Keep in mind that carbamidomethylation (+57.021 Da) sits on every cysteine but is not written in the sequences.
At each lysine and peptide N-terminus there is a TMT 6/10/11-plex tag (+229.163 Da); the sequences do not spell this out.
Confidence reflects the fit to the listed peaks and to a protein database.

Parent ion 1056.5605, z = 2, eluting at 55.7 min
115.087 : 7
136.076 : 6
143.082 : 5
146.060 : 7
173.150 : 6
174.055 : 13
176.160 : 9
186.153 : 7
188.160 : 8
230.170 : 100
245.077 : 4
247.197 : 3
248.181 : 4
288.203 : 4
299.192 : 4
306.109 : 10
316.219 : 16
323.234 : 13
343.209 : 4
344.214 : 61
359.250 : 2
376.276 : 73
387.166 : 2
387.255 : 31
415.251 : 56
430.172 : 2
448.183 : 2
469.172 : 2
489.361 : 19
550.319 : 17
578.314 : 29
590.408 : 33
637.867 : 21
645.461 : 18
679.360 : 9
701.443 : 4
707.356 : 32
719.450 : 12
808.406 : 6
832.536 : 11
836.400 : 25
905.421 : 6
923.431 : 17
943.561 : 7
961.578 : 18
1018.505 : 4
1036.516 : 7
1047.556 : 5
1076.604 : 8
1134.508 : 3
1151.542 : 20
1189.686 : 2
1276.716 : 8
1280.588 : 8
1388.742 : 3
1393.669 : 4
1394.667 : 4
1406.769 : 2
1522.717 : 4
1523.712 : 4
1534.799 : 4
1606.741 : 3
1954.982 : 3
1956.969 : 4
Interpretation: NAYEESLDQ(deam)LETLK
Probability correct: 0.99
Alternative assignments: none found
Mods: deamidation on Q9
Elemental formula: C87[13C]8H152N18[15N]2O33
Mass error: +1.2 ppm
Bonds covered: 13 of 13
Precursor neutral mass: 2111.106 Da
Order not fixed by the main ion series: none
Identified fragments:
- 136.076: imm Y
- 230.170: intact tag
- 245.077: internal DQ(deam)
- 316.219: a1
- 344.214: b1
- 359.250: y1-17
- 376.276: y1
- 387.255: a2
- 415.251: b2
- 489.361: y2
- 550.319: a3
- 578.314: b3
- 590.408: y3
- 679.360: a4
- 701.443: y4-18
- 707.356: b4
- 719.450: y4
- 808.406: a5
- 832.536: y5
- 836.400: b5
- 905.421: b6-18
- 923.431: b6
- 943.561: y6-18
- 961.578: y6
- 1018.505: b7-18
- 1036.516: b7
- 1047.556: prec-18^2
- 1076.604: y7
- 1134.508: b8-17
- 1151.542: b8
- 1189.686: y8
- 1276.716: y9
- 1280.588: b9
- 1388.742: y10-17
- 1393.669: b10
- 1394.667: b10 isotope
- 1522.717: b11
- 1523.712: b11 isotope
- 1534.799: y11
- 1606.741: b12-17

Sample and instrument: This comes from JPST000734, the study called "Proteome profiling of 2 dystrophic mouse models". The sample comes from Mus musculus. Sample details: strain: C57BL/6 background; material: tibialis anterior muscle; health: mixed: healthy and Duchenne muscular dystrophy models; multiplexed genotypes: wild type, mdx, mdx52 (3 mice each); fraction: IEF fraction 14. Cleavage enzyme: trypsin. Fragment spectra were generated by HCD and measured on Q Exactive.